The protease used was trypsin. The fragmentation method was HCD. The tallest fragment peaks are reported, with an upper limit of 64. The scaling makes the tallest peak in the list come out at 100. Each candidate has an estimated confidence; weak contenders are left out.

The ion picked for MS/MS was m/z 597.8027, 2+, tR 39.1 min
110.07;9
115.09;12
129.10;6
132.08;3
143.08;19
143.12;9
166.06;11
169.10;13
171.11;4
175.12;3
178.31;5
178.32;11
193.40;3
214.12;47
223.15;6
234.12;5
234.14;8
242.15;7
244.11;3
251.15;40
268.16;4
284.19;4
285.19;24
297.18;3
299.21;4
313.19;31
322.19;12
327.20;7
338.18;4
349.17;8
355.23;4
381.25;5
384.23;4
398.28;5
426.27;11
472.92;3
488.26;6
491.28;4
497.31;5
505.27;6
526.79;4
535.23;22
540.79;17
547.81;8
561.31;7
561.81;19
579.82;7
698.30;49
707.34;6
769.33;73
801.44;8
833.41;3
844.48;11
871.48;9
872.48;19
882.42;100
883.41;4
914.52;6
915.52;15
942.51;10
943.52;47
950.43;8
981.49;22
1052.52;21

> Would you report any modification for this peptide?
No, none.

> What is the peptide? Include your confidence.
AAAVLAYGEDSK 99%

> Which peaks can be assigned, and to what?
115.09 -> a2; 129.10 -> y1-H2O; 143.08 -> b2; 143.12 -> internal-AV-CO; 171.11 -> internal-AV; 214.12 -> b3; 234.14 -> y2; 242.15 -> internal-AAV; 284.19 -> internal-AVL; 285.19 -> a4; 313.19 -> b4; 349.17 -> y3; 355.23 -> internal-AAVL; 426.27 -> b5; 497.31 -> b6; 535.23 -> y5; 698.30 -> y6; 769.33 -> y7; 882.42 -> y8; 981.49 -> y9; 1052.52 -> y10

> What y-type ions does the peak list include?
y2, y3, y5, y6, y7, y8, y9 and y10.